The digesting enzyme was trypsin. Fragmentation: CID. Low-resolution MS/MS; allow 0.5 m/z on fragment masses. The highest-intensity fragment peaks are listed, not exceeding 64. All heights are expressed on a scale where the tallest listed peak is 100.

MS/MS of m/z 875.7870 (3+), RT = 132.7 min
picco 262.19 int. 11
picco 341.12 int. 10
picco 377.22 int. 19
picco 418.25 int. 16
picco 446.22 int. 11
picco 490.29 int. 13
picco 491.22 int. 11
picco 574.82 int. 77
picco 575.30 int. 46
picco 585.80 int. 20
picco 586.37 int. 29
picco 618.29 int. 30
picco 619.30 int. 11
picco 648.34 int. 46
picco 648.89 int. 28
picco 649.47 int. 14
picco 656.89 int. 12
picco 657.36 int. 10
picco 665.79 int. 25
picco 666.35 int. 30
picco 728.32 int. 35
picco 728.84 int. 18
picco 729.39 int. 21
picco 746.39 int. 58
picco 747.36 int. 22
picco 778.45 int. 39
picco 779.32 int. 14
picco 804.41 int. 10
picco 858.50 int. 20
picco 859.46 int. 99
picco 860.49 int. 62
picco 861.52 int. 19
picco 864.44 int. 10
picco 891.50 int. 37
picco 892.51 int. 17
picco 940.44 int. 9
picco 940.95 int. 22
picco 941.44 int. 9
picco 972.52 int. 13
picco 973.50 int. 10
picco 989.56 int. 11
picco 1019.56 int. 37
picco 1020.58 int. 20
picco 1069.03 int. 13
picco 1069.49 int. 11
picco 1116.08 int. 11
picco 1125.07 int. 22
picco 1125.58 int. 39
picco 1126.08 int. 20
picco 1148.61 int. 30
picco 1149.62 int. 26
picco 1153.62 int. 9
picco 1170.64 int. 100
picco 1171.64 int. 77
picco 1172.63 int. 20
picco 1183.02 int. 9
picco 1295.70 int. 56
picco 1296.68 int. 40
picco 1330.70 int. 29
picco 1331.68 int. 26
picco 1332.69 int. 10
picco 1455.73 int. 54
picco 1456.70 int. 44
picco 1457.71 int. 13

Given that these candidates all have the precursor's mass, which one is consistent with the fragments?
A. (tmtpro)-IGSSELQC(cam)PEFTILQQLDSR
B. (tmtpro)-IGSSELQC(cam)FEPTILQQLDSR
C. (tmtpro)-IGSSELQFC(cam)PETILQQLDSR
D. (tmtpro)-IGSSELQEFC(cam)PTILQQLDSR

(tmtpro)-IGSSELQEFC(cam)PTILQQLDSR, option D. Matched ions (b and y): 12 for A, 15 for B, 12 for C and 19 for D.

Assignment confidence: 0.99
Labelled peaks: 262.19 y2+, 377.22 y3+, 490.29 y4+, 618.29 y5+, 746.39 y6+, 859.46 y7+, 972.52 y8+, 1170.64 y10+, 585.80 y10++, 1330.70 y11+, 665.79 y11++, 418.25 b1+, 778.45 b5+, 891.50 b6+, 1019.56 b7+, 1148.61 b8+, 574.82 b8++, 1295.70 b9+, 648.34 b9++, 1455.73 b10+, 728.32 b10++, 940.95 b14++, 1069.03 b16++, 1125.58 b17++, 1153.62 y10-NH3+, 656.89 y11-H2O++, 1116.08 b17-H2O++, 619.30 y5+ iso1, 747.36 y6+ iso1, 779.32 b5+ iso1, 860.49 y7+ iso1, 892.51 b6+ iso1, 973.50 y8+ iso1, 1020.58 b7+ iso1, 1149.62 b8+ iso1, 1171.64 y10+ iso1, 1296.68 b9+ iso1, 1331.68 y11+ iso1, 1456.70 b10+ iso1